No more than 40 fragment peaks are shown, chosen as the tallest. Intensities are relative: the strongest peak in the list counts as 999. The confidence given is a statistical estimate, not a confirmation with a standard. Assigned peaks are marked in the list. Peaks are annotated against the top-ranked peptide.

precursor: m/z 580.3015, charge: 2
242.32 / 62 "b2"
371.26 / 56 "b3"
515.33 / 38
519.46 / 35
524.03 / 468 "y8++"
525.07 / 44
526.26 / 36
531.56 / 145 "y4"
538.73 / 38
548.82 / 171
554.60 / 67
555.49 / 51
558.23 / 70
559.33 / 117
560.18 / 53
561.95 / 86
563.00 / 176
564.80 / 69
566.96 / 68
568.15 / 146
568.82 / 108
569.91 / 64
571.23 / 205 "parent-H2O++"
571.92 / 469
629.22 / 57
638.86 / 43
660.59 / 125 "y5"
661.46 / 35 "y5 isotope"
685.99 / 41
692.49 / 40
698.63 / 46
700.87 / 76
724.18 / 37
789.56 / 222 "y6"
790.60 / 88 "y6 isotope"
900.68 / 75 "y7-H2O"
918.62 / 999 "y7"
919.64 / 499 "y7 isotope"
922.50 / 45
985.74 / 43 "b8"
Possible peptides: {"IKEEENLER": "99%"}
Modifications: none | Formula: C48H82N14O19 | Error: +0.3 ppm | Bonds covered: 6 of 8 | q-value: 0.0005 | Precursor neutral mass: 1158.588 Da | Stretches of unproven order: N6-E8

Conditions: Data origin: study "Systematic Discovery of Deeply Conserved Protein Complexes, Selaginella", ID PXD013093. Species: Selaginella moellendorffii. Peptides were produced with trypsin as the protease. These spectra were measured on Orbitrap Fusion Lumos. Expect fragment mass errors of up to 0.5 m/z.